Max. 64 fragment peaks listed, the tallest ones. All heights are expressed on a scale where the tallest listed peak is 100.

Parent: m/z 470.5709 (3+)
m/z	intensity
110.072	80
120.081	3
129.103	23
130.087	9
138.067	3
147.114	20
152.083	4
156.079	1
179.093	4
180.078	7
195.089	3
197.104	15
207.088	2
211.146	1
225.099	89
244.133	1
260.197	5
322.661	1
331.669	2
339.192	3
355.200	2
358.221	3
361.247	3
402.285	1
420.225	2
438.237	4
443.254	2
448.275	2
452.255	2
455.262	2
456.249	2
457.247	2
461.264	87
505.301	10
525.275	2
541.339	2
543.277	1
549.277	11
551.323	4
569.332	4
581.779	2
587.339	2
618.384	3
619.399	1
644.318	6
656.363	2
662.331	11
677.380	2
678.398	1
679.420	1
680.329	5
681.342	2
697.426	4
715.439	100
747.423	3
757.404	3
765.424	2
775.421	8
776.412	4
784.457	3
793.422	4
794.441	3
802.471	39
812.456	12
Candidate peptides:
* TKEEEDEFVRK (probable)
Modified residues: none | Chemical formula: C60H96N16O23 | Bond coverage: 4 of 10 | From protein: 4Fe-4S ferredoxin-type, iron-sulphur binding domain protein (DEACI_2849, A0A8S0XC87) | Residues: 70-80 | Observed mass: 1408.691 Da | Order taken from the database: T1-E5, E7-F8, V9-R10
Peak identities: 120.081: imm(F); 129.103: y1-H2O; 130.087: y1-NH3; 147.114: y1; 402.285: y3; 581.779: y9-H2O++; 678.398: y5; 775.421: y6-H2O; 793.422: y6
Likely co-fragmented peptide: HSPIGSTLK/2 at m/z 470.27, with 225.099: b2; 260.197: y2; 361.247: y3; 448.275: y4; 505.301: y5; 618.384: y6; 715.439: y7; 802.471: y8

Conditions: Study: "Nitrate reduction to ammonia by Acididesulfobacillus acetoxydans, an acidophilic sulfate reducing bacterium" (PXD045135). Source species: Acididesulfobacillus acetoxydans. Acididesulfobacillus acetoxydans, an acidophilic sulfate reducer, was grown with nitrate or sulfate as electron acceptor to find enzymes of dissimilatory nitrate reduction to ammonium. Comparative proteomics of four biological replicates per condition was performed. The digest was prepared with trypsin. Precursors were fragmented using HCD; instrument: Orbitrap Exploris 480.